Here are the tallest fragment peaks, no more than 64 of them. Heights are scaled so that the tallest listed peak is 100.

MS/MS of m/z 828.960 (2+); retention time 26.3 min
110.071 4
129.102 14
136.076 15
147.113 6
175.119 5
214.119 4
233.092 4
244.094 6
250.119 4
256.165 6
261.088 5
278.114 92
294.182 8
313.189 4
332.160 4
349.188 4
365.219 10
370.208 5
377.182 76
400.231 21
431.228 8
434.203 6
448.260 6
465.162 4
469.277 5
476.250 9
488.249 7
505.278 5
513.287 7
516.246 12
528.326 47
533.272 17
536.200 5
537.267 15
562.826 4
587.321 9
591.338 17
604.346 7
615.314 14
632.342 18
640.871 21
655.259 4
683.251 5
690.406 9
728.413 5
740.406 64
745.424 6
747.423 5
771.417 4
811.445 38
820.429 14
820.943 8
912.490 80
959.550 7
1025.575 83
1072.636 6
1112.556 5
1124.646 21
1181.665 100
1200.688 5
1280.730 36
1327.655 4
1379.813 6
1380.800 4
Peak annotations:
mz,ion
136.076,immonium Y
175.119,y1
214.119,internal-NV
250.119,a2
256.165,internal-VVG
261.088,b2-NH3
278.114,b2
313.189,internal-NVV
349.188,a3
370.208,internal-NVVG
377.182,b3
400.231,y4
448.260,a4
476.250,b4
505.278,a5
513.287,y10(2+)
516.246,b5-NH3
528.326,y5
533.272,b5
562.826,y11(2+)
591.338,y12(2+)
604.346,a6
615.314,b6-NH3
632.342,b6
640.871,y13(2+)
690.406,y14(2+)
740.406,y7
745.424,b7
747.423,y15(2+)
811.445,y8
912.490,y9
1025.575,y10
1112.556,b11-NH3
1124.646,y11
1181.665,y12
1280.730,y13
1379.813,y14
Assignment: YNVVGVITAPDKPAGR
Est. probability: 0.99
Formula: C74H121N21O22
Share of listed intensity explained: 83%
Cleavages seen: 12 of 15
Taxon: Cellulophaga lytica
Observed mass: 1655.905 Da
Order taken from the database: P10-D11, P13-G15

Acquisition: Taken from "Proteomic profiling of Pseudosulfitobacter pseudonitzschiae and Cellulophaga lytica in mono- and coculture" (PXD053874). Species listed for the study: Cellulophaga lytica and Pseudosulfitobacter pseudonitzschiae. The sample: material: cells from agar colonies; medium: RMAR agar (1.2% agar). The proteins had been digested by trypsin. The mass spectrometer used was Orbitrap Exploris 480, with HCD as the fragmentation method.